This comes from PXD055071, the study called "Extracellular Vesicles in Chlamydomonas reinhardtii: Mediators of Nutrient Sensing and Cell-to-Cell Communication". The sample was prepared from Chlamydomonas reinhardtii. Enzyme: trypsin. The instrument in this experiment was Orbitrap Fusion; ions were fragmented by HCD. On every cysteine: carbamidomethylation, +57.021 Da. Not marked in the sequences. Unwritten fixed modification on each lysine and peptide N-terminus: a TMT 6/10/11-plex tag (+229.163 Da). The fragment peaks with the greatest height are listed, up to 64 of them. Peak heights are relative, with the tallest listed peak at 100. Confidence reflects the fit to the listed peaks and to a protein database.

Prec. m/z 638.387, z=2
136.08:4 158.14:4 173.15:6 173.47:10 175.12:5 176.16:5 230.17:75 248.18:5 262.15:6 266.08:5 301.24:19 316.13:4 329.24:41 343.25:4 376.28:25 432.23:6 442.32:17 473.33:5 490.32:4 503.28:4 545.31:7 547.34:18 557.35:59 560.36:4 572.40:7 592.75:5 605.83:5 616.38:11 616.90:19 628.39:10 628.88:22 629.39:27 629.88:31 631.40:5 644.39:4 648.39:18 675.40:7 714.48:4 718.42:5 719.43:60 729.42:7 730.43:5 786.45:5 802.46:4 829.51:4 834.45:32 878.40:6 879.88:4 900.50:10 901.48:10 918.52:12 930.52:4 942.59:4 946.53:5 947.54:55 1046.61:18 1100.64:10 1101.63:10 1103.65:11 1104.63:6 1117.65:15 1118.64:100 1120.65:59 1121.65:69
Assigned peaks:
- 230.17: intact tag
- 301.24: a1
- 329.24: b1
- 376.28: y1
- 442.32: b2
- 490.32: y2
- 547.34: y3
- 557.35: b3
- 628.39: b4
- 629.39: parent-H2O 2+
- 648.39: y4
- 719.43: y5
- 786.45: b6
- 834.45: y6
- 900.50: b7
- 930.52: y7-NH3
- 947.54: y7
Candidate: VLDATGNK
Certainty: almost certain
Theoretical neutral mass: 1274.7600 Da | Explained intensity: 46% | Cleavages seen: 7 of 7 | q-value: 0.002 | Species: Chlamydomonas reinhardtii | Measured neutral mass: 1274.759 Da | Order not shown by the fragments: none